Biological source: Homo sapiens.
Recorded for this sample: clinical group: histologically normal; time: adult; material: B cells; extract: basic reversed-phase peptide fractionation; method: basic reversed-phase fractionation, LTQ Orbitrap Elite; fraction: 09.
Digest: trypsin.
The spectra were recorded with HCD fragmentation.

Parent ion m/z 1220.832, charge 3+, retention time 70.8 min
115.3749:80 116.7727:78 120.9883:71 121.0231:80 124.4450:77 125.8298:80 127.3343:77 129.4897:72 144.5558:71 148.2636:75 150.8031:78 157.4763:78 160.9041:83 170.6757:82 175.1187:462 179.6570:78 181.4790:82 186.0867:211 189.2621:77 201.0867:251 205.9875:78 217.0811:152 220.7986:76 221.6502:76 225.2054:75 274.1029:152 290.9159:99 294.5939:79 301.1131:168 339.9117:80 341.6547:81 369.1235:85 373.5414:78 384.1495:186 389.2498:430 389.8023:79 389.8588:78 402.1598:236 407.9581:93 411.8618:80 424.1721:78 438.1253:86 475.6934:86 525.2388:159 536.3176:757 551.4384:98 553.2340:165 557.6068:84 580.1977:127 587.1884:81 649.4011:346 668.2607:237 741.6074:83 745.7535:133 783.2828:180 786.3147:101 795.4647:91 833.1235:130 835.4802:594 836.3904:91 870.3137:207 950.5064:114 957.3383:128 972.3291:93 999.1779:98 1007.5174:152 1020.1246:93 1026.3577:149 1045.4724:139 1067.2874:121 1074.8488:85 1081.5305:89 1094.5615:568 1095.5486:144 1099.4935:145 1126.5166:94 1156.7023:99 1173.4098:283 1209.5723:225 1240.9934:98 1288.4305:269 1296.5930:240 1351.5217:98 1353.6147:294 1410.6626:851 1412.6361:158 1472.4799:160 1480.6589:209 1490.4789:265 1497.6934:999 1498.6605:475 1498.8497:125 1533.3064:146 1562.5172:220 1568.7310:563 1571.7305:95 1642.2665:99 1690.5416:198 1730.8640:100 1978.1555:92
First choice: AEQSHDDSSSEDSDAETDGQASGGSDSGDWIFTIR picked at isotope +1 [90%]
Modified residues: none
Elemental formula: C146H215N43O68
Bond coverage: 18 of 34
Source protein: Serine/threonine-protein kinase 24 (STK24, Q9Y6E0)
Position in protein: 308-342
Protein's organism: Homo sapiens
Measured neutral mass: 3659.474 Da (M+1 peak)
Order not fixed by the main ion series: A1-E2, Q3-H5, S9-D14, A15-Q20, G23-S25, T33-I34
Marked peaks:
175.1187: y1 +R
389.2498: y3 +TI
536.3176: y4 +F
649.4011: y5 +I
835.4802: y6 +W
950.5064: y7 +D
1007.5174: y8 +G
1094.5615: y9 +S
1209.5723: y10 +D
1410.6626: y13 +GGS
1497.6934: y14 +S
1568.7310: y15 +A
201.0867: b2 +AE
553.2340: b5 +QSH
668.2607: b6 +D
783.2828: b7 +D
870.3137: b8 +S
745.7535: b14++
1480.6589: y14-NH3
525.2388: a5
186.0867: int(GQ)
217.0811: int(SE)
274.1029: int(SDA)
301.1131: int(DGQ)
402.1598: int(TDGQ)